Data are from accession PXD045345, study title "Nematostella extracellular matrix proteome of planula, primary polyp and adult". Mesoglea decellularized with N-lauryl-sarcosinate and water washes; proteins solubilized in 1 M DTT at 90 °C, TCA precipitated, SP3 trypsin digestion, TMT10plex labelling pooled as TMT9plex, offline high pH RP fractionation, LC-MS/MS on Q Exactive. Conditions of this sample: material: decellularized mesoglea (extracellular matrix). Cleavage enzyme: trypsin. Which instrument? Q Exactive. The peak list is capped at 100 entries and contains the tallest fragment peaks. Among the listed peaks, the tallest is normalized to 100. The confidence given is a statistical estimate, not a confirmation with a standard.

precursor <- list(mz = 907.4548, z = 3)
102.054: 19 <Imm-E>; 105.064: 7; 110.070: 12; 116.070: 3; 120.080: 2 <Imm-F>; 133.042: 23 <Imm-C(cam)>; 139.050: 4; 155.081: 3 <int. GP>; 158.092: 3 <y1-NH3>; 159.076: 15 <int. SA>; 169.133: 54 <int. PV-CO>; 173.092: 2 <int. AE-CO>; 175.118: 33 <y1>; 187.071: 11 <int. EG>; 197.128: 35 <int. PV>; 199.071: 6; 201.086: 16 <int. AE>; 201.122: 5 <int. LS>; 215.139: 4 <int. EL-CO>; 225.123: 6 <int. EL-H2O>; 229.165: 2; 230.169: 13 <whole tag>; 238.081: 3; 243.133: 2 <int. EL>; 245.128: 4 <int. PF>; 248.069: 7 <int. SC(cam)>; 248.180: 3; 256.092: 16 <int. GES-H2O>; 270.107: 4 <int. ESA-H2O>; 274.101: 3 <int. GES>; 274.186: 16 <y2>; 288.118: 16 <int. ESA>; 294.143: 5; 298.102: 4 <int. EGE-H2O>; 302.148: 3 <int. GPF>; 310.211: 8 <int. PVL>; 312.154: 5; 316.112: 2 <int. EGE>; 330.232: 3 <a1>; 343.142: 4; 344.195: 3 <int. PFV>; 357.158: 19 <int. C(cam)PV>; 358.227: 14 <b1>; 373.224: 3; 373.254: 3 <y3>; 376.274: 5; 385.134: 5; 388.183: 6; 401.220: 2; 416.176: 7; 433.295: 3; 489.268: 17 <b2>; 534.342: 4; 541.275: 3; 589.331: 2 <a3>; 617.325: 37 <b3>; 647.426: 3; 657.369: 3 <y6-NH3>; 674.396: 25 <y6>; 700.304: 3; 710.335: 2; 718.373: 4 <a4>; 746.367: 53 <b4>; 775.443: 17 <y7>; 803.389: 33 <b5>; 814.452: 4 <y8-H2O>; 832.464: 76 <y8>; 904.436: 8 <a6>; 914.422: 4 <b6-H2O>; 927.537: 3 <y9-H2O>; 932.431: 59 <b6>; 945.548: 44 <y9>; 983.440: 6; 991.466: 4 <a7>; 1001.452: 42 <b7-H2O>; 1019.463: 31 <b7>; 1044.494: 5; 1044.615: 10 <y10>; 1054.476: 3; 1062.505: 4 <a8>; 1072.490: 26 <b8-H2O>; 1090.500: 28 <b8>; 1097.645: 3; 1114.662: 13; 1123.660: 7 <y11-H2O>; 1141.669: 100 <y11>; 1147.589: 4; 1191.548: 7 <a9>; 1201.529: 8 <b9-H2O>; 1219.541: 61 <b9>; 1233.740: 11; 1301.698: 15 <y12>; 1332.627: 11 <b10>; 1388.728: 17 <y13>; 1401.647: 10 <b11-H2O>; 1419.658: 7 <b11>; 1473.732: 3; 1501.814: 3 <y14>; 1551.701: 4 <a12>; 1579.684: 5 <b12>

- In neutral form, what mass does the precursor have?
  2719.343 Da [(m/z − 1.00728) × 3].

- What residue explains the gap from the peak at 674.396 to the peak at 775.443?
  The peaks are 101.047 apart, matching threonine (T) with residue mass 101.048.

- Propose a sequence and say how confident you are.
  (tmt)-QMQEGESAELSC(cam)PVLGTGPFVVR - 99%

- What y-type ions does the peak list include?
  y1, y2, y3, y6, y7, y8, y9, y10, y11, y12, y13 and y14.

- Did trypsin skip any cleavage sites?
  Missed sites: 0.

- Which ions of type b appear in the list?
  b1, b2, b3, b4, b5, b6, b7, b8, b9, b10, b11 and b12.

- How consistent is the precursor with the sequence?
  Calc. m/z 907.4577, error -3.2 ppm.